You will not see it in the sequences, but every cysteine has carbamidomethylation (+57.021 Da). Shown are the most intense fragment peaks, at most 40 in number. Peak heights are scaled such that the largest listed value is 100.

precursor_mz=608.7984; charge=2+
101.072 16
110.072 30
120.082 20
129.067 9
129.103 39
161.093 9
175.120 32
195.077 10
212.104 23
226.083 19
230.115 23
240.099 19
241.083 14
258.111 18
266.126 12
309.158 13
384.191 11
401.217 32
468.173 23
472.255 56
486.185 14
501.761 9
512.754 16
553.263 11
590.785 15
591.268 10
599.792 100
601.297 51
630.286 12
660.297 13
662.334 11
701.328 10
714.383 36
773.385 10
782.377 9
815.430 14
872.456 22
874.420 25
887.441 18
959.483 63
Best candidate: QESGTLEAPER
Probability: 99%
Modifications: none
Precursor error: +7.5 ppm
Explained intensity: 58%
Bonds covered: 8 of 10
Source protein: Glycolipid transfer protein domain-containing protein 2 (GLTPD2, A6NH11)
Organism: Homo sapiens
Residues the ladder does not order: Q1-E2, P9-E10
Peak labels: precursor-H2O++ = 599.792 | y9+ = 959.483 | y4+ = 472.255 | y5+ = 601.297 | y6+ = 714.383 | y3+ = 401.217 | y1+ = 175.120 | a2+ = 230.115 | y8+ = 872.456 | b2-H2O+ = 240.099 | b2+ = 258.111 | a1+ = 101.072 | b2-NH3+ = 241.083 | b5-NH3+ = 486.185 | y7+ = 815.430 | y3-NH3+ = 384.191

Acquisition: The analysed material came from Homo sapiens. Digest: trypsin. Frag. method: HCD.